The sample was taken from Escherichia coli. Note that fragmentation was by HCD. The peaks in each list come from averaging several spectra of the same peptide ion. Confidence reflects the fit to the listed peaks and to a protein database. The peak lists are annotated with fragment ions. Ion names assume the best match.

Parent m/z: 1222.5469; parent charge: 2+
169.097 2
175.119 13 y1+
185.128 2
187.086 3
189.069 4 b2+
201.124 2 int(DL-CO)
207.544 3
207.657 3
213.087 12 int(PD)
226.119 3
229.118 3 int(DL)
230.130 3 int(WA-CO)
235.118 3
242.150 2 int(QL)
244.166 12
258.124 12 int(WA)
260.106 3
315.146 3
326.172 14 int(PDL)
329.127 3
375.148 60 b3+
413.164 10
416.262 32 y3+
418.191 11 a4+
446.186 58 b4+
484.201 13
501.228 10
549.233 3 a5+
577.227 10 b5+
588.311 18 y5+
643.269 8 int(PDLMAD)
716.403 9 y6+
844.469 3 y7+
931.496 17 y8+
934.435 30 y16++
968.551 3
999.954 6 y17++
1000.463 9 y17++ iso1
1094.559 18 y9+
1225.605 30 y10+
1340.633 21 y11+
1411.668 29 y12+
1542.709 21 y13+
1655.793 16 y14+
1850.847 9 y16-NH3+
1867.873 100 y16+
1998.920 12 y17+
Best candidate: GMWAMPDLMADMYSQKGDQLR
Probability correct: 99%
Other candidates: nothing close
Mods: none
Elemental formula: C104H162N28O32S4
Intensity explained: 89%
Bond coverage: 16 of 20
From protein: Malate synthase G (glcB, P37330)
Protein positions: 507-527
Taxon: Escherichia coli